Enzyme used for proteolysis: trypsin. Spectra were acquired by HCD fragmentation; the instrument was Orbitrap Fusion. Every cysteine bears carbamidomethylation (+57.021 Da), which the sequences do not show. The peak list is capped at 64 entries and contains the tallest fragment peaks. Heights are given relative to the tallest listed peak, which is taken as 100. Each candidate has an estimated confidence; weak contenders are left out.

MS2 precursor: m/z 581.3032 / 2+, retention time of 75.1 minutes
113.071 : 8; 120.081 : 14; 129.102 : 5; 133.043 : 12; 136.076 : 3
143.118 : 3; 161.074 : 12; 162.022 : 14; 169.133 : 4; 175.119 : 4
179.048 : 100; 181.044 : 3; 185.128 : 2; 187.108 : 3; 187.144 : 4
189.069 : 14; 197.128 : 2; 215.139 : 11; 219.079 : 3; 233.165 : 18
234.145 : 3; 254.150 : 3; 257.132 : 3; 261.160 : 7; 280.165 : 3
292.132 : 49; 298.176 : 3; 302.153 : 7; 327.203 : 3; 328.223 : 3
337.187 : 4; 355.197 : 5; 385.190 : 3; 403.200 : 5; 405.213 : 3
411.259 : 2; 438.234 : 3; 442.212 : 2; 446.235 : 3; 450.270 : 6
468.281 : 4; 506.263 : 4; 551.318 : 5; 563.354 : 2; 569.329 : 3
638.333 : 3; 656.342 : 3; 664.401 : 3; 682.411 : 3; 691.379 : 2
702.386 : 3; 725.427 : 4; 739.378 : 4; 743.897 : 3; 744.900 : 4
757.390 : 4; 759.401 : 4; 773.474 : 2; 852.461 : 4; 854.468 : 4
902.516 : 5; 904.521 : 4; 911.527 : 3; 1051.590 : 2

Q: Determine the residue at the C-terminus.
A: Cysteine, symbol C.

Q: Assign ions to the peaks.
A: 179.048: y1; 292.132: y2; 189.069: b2; 161.074: a2; 133.043: imm. C(cam); 215.139: int(LT); 302.153: b3; 355.197: int(TGPV); 403.200: b4; 852.461: b9-H2O; 187.144: int(LT-CO); 757.390: b8; 759.401: y7; 506.263: y4; 739.378: b8-H2O; 169.133: int(PV-CO); 254.150: int(GPV); 328.223: int(TIL); 280.165: int(PVT-H2O); 385.190: b4-H2O; 405.213: y3; 298.176: int(PVT); 638.333: b7-H2O; 656.342: b7; 702.386: y6; 411.259: int(PVTI); 197.128: int(PV); 442.212: b5-H2O

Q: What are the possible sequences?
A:
  GMLTGPVTILC [firm]

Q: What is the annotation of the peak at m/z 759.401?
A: At m/z 759.401: y7, corresponding to the last 7 residues (GPVTILC), charge 1+.

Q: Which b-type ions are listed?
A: b2, b3, b4, b7 and b8.